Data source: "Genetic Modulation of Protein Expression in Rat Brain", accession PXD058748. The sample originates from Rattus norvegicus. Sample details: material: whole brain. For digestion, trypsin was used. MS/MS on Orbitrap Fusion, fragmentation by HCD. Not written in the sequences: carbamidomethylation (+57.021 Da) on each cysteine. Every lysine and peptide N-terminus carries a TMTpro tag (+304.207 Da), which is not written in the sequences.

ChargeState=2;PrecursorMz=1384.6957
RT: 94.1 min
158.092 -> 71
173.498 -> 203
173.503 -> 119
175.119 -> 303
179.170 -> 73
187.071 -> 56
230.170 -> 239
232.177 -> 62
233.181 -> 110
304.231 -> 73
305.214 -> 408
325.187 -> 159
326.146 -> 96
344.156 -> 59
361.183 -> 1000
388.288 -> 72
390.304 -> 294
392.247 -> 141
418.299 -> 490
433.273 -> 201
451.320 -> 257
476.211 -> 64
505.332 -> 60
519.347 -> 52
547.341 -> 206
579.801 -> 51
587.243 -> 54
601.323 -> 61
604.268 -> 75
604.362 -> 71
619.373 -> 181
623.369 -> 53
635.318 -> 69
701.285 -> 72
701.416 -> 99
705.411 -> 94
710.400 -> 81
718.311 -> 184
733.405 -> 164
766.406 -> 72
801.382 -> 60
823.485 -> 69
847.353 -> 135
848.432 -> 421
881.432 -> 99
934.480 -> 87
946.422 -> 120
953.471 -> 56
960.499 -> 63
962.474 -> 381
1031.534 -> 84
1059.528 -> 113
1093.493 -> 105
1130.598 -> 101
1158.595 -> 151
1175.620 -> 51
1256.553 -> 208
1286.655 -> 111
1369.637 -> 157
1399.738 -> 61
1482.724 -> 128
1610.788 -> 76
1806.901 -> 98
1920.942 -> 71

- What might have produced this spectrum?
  {"LEGEDNPVQLIYFVENQDGER": "90%"}

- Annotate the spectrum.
  - 158.09: y(1)-NH3
- 175.12: y(1)
- 187.07: int EG
- 305.21: whole tag
- 325.19: int PVQ
- 344.16: y(3)-NH3
- 361.18: y(3)
- 390.30: a(1)
- 418.30: b(1)
- 476.21: y(4)
- 519.35: a(2)
- 547.34: b(2)
- 587.24: y(5)-NH3
- 604.27: y(5)
- 604.36: b(3)
- 701.29: y(6)-NH3
- 705.41: a(4)
- 718.31: y(6)
- 733.41: b(4)
- 847.35: y(7)
- 848.43: b(5)
- 934.48: a(6)
- 946.42: y(8)
- 962.47: b(6)
- 1031.53: a(7)
- 1059.53: b(7)
- 1093.49: y(9)
- 1130.60: a(8)
- 1158.60: b(8)
- 1256.55: y(10)
- 1286.66: b(9)
- 1369.64: y(11)
- 1399.74: b(10)
- 1482.72: y(12)
- 1610.79: y(13)
- 1806.90: y(15)
- 1920.94: y(16)

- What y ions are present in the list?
  y1, y3, y4, y5, y6, y7, y8, y9, y10, y11, y12, y13, y15 and y16.

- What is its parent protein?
  KIAA1549 homolog (Kiaa1549, D3Z9D0), residues 1216 to 1236; number of other genes with the same peptide: 1.

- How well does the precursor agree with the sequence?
  The error is +5.2 ppm, given a calculated m/z of 1384.6885.